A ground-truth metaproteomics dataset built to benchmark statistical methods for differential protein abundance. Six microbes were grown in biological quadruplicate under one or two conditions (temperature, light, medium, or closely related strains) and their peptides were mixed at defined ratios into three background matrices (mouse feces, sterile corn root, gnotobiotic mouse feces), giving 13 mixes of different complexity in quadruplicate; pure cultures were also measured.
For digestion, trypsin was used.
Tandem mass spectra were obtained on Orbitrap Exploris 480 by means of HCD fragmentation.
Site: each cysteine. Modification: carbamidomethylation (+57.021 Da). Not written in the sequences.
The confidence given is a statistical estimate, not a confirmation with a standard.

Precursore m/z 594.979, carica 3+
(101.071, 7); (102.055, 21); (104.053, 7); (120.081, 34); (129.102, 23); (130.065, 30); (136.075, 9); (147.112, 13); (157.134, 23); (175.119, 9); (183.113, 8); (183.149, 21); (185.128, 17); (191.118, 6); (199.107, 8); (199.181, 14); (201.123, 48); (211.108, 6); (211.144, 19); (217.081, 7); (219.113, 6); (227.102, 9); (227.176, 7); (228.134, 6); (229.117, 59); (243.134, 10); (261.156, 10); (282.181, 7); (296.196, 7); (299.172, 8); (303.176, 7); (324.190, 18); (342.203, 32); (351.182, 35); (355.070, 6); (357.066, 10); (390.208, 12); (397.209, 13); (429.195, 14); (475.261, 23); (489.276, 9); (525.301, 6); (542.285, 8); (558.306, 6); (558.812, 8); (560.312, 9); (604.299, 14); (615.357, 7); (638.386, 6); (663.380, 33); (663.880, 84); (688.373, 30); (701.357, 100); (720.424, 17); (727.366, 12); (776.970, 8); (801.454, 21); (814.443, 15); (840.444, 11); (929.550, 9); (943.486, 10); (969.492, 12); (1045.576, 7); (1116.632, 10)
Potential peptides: {"ALEDIGQLELPETAAGR": "very high, 99%"}
PTMs: none
Monoisotopic mass: 1781.9159 Da
Cleavages seen: 11 of 16
Neutral mass: 1781.915 Da
Residues whose order the peaks leave open: A1-L2, E3-D4, G6-Q7, T13-A14, A15-G16
Fragment annotation: 175.12 y1 +R; 303.18 y3 +AG; 475.26 y5 +TA; 604.30 y6 +E; 701.36 y7 +P; 351.18 y7^2; 814.44 y8 +L; 943.49 y9 +E; 185.13 b2 +AL; 429.20 b4 +ED; 542.29 b5 +I; 727.37 b7 +GQ; 840.44 b8 +L; 969.49 b9 +E; 157.13 a2; 299.17 IGQ internal; 101.07 Q immonium; 102.06 E immonium
Apparently also in the isolation window: EVILPLADKLGAAVGASR (3+, m/z 594.02): 229.12 b2; 342.20 b3; 390.21 y4; 489.28 y5; 560.31 y6; 688.37 y8; 801.45 y9; 929.55 y10